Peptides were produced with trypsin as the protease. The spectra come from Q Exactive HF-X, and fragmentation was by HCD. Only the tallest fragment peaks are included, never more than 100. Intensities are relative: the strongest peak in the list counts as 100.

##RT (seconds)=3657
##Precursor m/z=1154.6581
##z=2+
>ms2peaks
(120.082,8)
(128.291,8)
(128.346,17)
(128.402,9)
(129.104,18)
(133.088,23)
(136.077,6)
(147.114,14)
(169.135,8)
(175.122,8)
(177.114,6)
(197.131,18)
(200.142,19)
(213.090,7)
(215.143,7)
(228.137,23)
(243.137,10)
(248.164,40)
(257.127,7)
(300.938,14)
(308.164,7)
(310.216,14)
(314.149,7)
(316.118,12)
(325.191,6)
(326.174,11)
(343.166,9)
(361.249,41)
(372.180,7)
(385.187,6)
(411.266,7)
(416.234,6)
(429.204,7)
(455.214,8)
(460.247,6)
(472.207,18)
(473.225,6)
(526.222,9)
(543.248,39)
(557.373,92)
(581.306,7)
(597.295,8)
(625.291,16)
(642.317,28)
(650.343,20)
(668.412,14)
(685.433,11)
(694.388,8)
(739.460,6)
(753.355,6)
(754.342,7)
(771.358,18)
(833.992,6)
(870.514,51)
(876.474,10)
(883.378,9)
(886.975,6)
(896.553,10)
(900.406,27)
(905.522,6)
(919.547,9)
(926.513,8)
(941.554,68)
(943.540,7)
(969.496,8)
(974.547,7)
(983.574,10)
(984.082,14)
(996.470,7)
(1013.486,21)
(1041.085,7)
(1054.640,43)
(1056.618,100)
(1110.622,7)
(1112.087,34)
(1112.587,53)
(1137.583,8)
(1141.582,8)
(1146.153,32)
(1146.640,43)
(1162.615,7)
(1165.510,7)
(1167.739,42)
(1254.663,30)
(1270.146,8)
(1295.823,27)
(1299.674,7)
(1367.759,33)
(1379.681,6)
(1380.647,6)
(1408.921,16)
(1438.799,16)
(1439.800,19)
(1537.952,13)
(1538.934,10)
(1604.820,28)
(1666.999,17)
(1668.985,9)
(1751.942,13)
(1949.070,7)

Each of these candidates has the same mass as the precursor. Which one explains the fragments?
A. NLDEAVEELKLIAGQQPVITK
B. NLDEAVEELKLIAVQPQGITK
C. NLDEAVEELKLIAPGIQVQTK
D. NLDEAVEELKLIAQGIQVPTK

A; NLDEAVEELKLIAGQQPVITK.

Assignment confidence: very strong
Labelled peaks:
m/z 147.114: y1
m/z 248.164: y2
m/z 361.249: y3
m/z 557.373: y5
m/z 685.433: y6
m/z 870.514: y8
m/z 941.554: y9
m/z 1054.640: y10
m/z 1295.823: y12
m/z 1537.952: y14
m/z 1666.999: y15
m/z 983.574: y18 2+
m/z 1041.085: y19 2+
m/z 228.137: b2
m/z 343.166: b3
m/z 472.207: b4
m/z 543.248: b5
m/z 642.317: b6
m/z 771.358: b7
m/z 900.406: b8
m/z 1013.486: b9
m/z 1141.582: b10
m/z 1254.663: b11
m/z 1367.759: b12
m/z 1438.799: b13
m/z 1751.942: b16
m/z 876.474: b16 2+
m/z 129.104: y1-H2O
m/z 668.412: y6-NH3
m/z 526.222: b5-NH3
m/z 625.291: b6-NH3
m/z 753.355: b7-H2O
m/z 754.342: b7-NH3
m/z 883.378: b8-NH3
m/z 996.470: b9-NH3
m/z 200.142: a2
m/z 1146.153: parent-NH3 2+
m/z 169.135: int(PV-CO)
m/z 197.131: int(PV)
m/z 215.143: int(IT)
m/z 243.137: int(EL)
m/z 257.127: int(QQ)
m/z 310.216: int(PVI)
m/z 314.149: int(GQQ)
m/z 316.118: int(DEA)
m/z 325.191: int(QPV)
m/z 372.180: int(EEL)
m/z 385.187: int(AGQQ)
m/z 411.266: int(PVIT)
m/z 429.204: int(LDEA)
m/z 984.082: y18 2+ M+1
m/z 1439.800: b13 M+1